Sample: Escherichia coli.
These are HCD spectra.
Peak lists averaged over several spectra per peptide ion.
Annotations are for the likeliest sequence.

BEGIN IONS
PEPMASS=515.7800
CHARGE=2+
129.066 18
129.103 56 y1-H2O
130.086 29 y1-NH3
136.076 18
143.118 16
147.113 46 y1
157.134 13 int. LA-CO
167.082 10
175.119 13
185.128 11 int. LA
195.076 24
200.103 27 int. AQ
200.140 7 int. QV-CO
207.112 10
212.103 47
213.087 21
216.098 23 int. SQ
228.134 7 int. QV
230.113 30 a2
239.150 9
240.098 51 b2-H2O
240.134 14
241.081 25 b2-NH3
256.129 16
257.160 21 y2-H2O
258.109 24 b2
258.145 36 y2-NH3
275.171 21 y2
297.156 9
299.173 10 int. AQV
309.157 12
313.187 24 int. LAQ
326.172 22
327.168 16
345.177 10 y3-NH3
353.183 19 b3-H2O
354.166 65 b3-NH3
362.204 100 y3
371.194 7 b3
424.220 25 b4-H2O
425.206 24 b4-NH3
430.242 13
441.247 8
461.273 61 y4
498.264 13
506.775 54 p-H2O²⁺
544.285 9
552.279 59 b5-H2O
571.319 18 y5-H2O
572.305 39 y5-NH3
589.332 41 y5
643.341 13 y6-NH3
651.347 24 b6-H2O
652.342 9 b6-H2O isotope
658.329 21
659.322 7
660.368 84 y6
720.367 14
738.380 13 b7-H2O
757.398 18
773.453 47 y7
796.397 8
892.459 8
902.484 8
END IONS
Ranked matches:
1) QELAQVSQK: 0.99
PTMs: none; Calculated mass: 1029.5455 Da; Intensity explained: 74%; Organism: Escherichia coli